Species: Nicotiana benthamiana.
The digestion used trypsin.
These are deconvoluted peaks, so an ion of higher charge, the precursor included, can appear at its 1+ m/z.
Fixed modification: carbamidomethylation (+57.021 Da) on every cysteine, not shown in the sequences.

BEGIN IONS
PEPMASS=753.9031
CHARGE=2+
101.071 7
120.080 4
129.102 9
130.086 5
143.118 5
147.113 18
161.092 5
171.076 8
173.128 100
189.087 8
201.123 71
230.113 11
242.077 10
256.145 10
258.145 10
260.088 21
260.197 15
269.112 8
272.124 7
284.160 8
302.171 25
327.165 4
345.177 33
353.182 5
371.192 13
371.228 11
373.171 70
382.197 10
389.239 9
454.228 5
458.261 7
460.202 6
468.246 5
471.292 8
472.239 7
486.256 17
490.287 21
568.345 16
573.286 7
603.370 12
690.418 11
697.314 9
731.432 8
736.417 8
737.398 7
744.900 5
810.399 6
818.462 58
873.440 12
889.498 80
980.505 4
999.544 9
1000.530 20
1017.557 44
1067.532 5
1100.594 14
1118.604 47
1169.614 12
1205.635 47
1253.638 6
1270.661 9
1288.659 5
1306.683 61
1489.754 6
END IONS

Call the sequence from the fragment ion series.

For the precursor at m/z 753.9031 in charge state 2+, the neutral mass is 1505.792 Da.

The y ladder begins at 19.018 (water plus a proton) and is read from the C-terminus:
y1 147.113: +128.095 = K
y2 260.197: +113.084 = L/I
y3 389.239: +129.042 = E
y4 490.287: +101.048 = T
y5 603.370: +113.083 = L/I
y6 731.432: +128.062 = Q
y7 818.462: +87.030 = S
y8 889.498: +71.036 = A
y9 1017.557: +128.059 = Q
y10 1118.604: +101.047 = T
y11 1205.635: +87.031 = S
y12 1306.683: +101.048 = T
Gap between the last y ion and the whole peptide (MH+): 200.12 = possibly L/I + S, or T + V (order not shown)

b ladder from the N-terminus, baseline proton = 1.007:
b2 201.123: +200.116 = possibly L/I + S, or T + V (order not shown)
b3 302.171: +101.048 = T

So far the sequence reads <200.116>TSTQASQLTELK, with masses in place of the unread parts. I and L are not distinguished.

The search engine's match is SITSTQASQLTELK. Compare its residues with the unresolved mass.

200.116 Da is SI, whose residues add up to 200.116.
Calculated mass 1505.794 Da; observed 1505.792 Da.

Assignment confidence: almost certain
Explained peaks: a2 at 173.128 | y8 at 889.498 | b2 at 201.123 | y12 at 1306.683 | y7 at 818.462 | y10 at 1118.604 | y11 at 1205.635 | y9 at 1017.557 | b3 at 302.171 | y4 at 490.287 | y9-NH3 at 1000.530 | y1 at 147.113 | y2 at 260.197 | y10-H2O at 1100.594 | b4-H2O at 371.192 | y5 at 603.370 | y3-H2O at 371.228 | internal TQ at 230.113 | y9-H2O at 999.544 | y3 at 389.239 | y1-H2O at 129.102 | y6 at 731.432 | internal TS at 189.087 | b3-H2O at 284.160 | internal TS-H2O at 171.076 | imm Q at 101.071 | b5-H2O at 472.239 | internal TS-CO at 161.092 | precursor-H2O++ at 744.900 | y1-NH3 at 130.086